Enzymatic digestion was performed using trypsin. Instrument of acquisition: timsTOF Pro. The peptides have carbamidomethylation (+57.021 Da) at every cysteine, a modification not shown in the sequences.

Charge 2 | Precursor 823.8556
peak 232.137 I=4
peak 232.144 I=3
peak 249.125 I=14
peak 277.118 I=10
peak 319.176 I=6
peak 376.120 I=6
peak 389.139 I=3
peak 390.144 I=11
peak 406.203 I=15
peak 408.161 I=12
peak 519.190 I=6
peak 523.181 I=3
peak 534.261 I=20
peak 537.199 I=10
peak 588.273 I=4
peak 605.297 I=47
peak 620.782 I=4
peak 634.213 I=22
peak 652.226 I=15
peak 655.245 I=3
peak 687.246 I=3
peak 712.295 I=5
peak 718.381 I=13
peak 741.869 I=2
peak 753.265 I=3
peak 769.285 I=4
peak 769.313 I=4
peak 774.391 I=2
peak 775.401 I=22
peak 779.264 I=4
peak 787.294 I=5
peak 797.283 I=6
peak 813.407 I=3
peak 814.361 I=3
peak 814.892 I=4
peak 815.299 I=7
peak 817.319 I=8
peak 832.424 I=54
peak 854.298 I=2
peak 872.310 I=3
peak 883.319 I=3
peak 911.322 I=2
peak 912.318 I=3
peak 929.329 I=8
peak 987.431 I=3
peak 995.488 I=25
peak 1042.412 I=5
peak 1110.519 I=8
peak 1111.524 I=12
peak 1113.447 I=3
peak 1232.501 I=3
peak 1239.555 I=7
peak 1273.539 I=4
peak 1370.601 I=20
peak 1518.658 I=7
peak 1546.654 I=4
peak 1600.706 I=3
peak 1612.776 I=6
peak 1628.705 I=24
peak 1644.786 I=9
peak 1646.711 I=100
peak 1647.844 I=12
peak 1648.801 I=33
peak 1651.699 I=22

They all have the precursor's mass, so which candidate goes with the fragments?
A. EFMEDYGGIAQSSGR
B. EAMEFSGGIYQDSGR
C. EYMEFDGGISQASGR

Answer A: EFMEDYGGIAQSSGR. Matching b and y ions: 21 for A, 2 for B and 10 for C.

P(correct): 99%
What each peak is:
  232.14 y2
  319.18 y3
  406.20 y4
  534.26 y5
  605.30 y6
  718.38 y7
  775.40 y8
  832.42 y9
  995.49 y10
  1110.52 y11
  1239.56 y12
  1370.60 y13
  277.12 b2
  408.16 b3
  537.20 b4
  652.23 b5
  815.30 b6
  872.31 b7
  929.33 b8
  1042.41 b9
  1113.45 b10
  588.27 y6-NH3
  390.14 b3-H2O
  519.19 b4-H2O
  634.21 b5-H2O
  797.28 b6-H2O
  854.30 b7-H2O
  911.32 b8-H2O
  249.13 a2
  787.29 a6
  1646.71 precursor
  523.18 int. FMED
  912.32 b8-H2O iso1